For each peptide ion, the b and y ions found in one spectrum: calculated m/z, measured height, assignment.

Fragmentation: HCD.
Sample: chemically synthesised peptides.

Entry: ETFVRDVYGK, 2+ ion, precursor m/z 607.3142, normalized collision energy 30
147.113 574 y1
204.134 999 y2
367.198 462 y3
466.266 222 y4
492.269 333 y8(2+)
542.793 333 y9(2+)
581.293 74 y5
633.336 130 b5
737.394 166 y6
748.362 444 b6
836.462 204 y7
847.431 370 b7
983.531 518 y8
1010.494 647 b8
1067.516 444 b9

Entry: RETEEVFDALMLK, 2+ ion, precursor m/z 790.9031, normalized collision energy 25
147.113 470 y1
260.197 769 y2
286.151 40 b2
391.237 470 y3
446.214 40 b7(2+)
503.727 280 b8(2+)
504.321 110 y4
516.241 120 b4
539.246 689 b9(2+)
575.359 779 y5
595.788 699 b10(2+)
645.284 100 b5
661.308 240 b11(2+)
690.385 70 y6
717.850 70 b12(2+)
744.352 200 b6
837.454 80 y7
891.421 90 b7
936.522 50 y8
1006.448 969 b8
1065.565 70 y9
1077.485 629 b9
1190.569 859 b10
1321.609 999 b11
1424.698 30 y12
1434.693 569 b12

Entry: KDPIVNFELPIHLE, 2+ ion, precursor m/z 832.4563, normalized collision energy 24
244.129 285 b2
398.203 428 y3
553.334 143 b5
608.340 571 y5
702.388 999 b12(2+)
710.895 571 y12(2+)
758.930 856 b13(2+)
1056.572 285 b9
1111.578 143 y9
1266.709 143 b11

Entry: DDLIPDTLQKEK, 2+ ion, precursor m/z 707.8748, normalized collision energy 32
147.113 20 y1
231.061 180 b2
276.155 20 y2
344.145 749 b3
404.250 60 y3
457.229 30 b4
479.764 240 y8(2+)
532.309 50 y4
536.306 40 y9(2+)
645.393 30 y5
746.441 110 y6
861.468 40 y7
958.520 999 y8
1071.604 40 y9

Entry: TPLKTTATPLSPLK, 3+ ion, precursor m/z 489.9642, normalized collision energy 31
147.113 180 y1
199.108 100 b2
260.197 40 y2
271.171 10 b5(2+)
312.192 50 b3
327.713 509 y6(2+)
357.250 360 y3
378.237 60 y7(2+)
407.737 20 b8(2+)
440.287 50 b4
444.282 420 y4
456.263 20 b9(2+)
541.334 30 b5
557.366 190 y5
578.850 30 y11(2+)
642.382 50 b6
654.419 999 y6
713.419 220 b7
755.466 80 y7
814.467 100 b8
826.503 10 y8
927.551 20 y9
1028.599 50 y10

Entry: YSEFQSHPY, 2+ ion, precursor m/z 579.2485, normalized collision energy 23
182.081 20 y1
251.103 999 b2
279.134 480 y2
316.145 30 y5(2+)
380.145 310 b3
389.680 30 y6(2+)
416.193 130 y3
440.185 10 b7(2+)
454.201 130 y7(2+)
488.712 50 b8(2+)
497.717 160 y8(2+)
503.225 509 y4
527.214 150 b4
631.283 420 y5
655.272 100 b5
742.304 30 b6
778.352 679 y6
879.363 120 b7
907.394 819 y7
976.416 60 b8
994.427 549 y8